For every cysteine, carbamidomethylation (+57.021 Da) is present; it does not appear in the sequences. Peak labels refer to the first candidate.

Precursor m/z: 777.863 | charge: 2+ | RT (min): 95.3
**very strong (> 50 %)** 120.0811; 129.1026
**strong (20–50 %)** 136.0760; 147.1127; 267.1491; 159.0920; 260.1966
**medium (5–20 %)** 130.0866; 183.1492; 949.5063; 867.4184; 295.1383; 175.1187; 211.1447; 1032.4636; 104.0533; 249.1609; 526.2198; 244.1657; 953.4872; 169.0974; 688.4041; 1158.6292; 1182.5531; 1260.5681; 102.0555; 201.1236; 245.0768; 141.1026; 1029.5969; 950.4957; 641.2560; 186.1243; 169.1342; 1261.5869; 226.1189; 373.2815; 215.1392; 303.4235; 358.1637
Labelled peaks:
120.0811	Imm-F
136.0760	Imm-Y
267.1491	a2
295.1383	b2
1032.4636	b9
104.0533	Imm-M
1260.5681	b11
Putative IDs:
  FFLDPGHMSPMLY [speculative, 30%]
Precursor neutral mass: 1553.711 Da

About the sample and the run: Enzyme used for proteolysis: trypsin. Fragmentation by HCD.